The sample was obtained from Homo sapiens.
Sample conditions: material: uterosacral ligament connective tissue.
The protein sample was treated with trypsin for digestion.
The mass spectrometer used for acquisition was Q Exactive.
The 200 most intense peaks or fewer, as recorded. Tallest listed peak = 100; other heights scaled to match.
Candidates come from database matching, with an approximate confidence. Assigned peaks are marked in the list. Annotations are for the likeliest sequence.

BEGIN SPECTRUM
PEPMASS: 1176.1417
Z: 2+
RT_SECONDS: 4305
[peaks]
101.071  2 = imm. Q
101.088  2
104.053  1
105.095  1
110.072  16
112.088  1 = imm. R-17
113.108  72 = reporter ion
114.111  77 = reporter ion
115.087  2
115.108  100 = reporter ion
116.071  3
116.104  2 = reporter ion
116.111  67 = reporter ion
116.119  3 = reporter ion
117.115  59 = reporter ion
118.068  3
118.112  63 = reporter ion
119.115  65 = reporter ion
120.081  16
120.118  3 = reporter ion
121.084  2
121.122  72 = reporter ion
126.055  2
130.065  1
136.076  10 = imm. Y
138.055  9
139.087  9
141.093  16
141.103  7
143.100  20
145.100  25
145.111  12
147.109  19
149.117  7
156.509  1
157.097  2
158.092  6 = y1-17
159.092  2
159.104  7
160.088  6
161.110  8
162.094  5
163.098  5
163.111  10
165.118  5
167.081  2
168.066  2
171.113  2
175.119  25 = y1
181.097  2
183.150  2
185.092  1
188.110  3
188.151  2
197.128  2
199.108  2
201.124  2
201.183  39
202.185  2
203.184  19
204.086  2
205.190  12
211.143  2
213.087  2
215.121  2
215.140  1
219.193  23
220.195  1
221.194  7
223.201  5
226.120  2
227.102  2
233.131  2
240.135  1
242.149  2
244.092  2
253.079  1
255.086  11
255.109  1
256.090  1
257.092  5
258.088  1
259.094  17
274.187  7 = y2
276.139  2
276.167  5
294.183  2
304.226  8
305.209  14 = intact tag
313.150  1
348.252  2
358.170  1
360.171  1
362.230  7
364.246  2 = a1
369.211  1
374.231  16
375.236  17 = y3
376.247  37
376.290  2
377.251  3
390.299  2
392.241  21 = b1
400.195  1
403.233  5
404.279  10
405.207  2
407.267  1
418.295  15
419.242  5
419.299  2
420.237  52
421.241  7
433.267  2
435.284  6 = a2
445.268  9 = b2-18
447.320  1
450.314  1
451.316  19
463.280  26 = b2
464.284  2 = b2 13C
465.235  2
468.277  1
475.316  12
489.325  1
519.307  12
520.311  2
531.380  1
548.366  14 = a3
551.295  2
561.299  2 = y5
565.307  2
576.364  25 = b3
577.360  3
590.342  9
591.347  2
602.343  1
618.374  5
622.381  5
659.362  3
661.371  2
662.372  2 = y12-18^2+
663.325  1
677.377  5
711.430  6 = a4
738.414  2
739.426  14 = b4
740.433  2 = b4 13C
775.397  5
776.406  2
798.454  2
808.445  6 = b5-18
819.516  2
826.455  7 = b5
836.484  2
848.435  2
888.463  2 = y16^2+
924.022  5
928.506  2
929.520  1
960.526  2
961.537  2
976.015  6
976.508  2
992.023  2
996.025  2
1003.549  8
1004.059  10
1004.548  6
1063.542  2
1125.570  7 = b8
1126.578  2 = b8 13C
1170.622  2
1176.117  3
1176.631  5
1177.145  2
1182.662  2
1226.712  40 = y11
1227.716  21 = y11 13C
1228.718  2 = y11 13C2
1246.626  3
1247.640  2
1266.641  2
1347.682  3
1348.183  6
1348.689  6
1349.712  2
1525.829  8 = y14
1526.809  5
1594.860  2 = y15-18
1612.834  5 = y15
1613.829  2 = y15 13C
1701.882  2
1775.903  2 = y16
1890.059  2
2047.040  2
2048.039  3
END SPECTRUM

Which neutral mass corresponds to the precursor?
2350.269 Da, found by subtracting 1.00728 from the m/z and multiplying the difference by 2.

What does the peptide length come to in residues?
19 residues long.

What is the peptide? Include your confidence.
(+304.21)-SALYSPSDPLTLLQADTVR, confident

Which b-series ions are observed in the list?
b1, b2, b3, b4, b5 and b8.

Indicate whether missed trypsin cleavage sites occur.
Missed sites: 0.